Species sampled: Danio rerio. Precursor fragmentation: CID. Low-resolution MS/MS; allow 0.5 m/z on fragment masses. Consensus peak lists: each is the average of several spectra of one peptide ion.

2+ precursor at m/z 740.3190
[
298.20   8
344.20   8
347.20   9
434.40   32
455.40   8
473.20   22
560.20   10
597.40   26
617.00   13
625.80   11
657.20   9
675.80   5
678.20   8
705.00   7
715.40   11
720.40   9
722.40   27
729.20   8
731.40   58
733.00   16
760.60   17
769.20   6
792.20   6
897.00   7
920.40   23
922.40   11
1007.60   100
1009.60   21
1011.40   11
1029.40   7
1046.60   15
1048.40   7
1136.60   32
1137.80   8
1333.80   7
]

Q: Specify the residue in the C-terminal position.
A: Lysine, written K.

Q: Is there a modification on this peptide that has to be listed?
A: Yes, the following: carbamidomethylation on C6.

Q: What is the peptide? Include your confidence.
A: DDLESC[+57.0215]YYSSLK (confidence 99%)

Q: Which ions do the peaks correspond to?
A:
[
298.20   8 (?)
344.20   8 (b3)
347.20   9 (y3)
434.40   32 (y4)
455.40   8 (b4-H2O)
473.20   22 (b4)
560.20   10 (b5)
597.40   26 (y5)
617.00   13 (?)
625.80   11 (?)
657.20   9 (?)
675.80   5 (?)
678.20   8 (?)
705.00   7 (?)
715.40   11 (?)
720.40   9 (b6)
722.40   27 (?)
729.20   8 (?)
731.40   58 (precursor-H2O^2)
733.00   16 (?)
760.60   17 (y6)
769.20   6 (?)
792.20   6 (?)
897.00   7 (?)
920.40   23 (y7)
922.40   11 (?)
1007.60   100 (y8)
1009.60   21 (?)
1011.40   11 (?)
1029.40   7 (b8-NH3)
1046.60   15 (b8)
1048.40   7 (?)
1136.60   32 (y9)
1137.80   8 (?)
1333.80   7 (b11)
]

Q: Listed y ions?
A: y3, y4, y5, y6, y7, y8 and y9.

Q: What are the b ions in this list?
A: b3, b4, b5, b6, b8 and b11.